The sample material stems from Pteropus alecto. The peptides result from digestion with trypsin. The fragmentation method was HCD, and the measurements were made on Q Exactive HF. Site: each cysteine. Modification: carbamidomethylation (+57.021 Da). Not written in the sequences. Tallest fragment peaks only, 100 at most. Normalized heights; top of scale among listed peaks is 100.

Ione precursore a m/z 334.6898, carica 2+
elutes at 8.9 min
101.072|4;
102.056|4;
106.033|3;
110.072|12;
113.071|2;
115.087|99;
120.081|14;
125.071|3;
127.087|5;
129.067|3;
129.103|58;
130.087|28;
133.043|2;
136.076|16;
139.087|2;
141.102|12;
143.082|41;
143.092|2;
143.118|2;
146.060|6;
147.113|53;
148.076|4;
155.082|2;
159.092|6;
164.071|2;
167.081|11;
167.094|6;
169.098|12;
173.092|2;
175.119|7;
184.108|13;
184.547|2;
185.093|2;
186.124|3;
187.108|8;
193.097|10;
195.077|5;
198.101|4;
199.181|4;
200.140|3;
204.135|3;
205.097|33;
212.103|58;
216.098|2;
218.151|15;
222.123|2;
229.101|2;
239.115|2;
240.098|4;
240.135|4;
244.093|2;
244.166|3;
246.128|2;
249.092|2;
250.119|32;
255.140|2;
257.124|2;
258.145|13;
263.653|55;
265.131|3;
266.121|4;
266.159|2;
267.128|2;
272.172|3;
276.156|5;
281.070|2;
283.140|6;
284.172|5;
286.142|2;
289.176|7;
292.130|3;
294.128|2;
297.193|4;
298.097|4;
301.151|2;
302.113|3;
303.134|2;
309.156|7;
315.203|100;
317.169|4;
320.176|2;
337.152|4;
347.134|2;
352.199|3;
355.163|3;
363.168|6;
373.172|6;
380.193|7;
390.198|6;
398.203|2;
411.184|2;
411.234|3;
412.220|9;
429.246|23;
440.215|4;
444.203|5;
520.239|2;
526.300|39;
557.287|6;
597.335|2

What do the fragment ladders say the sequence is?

Precursor m/z 334.6898, charge 2+, neutral mass 667.365 Da.

y series, read from the C-terminus, beginning at water plus a proton (19.018):
y1 147.113: +128.095 = K
y2 218.151: +71.038 = A
y3 315.203: +97.052 = P
y4 429.246: +114.043 = N
y5 526.300: +97.054 = P
y6 597.335: +71.035 = A
Subtract the last y ion from the whole peptide (MH+): 71.04 = A

b series, read from the N-terminus, beginning at a proton (1.007):
b2 143.082: +142.075 = a gap consistent with A + A
b3 240.135: +97.053 = P

The matched sequence, AAPNPAK, has a theoretical mass of 667.365 Da.

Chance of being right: 99%
Fragment ions: 115.09 is a2, 125.07 is b2-H2O, 129.10 is y1-H2O, 130.09 is y1-NH3, 141.10 is int AP-CO, 143.08 is b2, 147.11 is y1, 169.10 is int AP, 184.11 is int PN-CO, 200.14 is y2-H2O, 212.10 is int PN, 218.15 is y2, 222.12 is b3-H2O, 240.14 is b3, 255.14 is y5-NH3^2, 263.65 is y5^2, 283.14 is int APN, 297.19 is y3-H2O, 309.16 is int PNP, 315.20 is y3, 337.15 is b4-NH3, 380.19 is int APNP, 411.23 is y4-H2O, 412.22 is y4-NH3, 429.25 is y4, 526.30 is y5, 597.34 is y6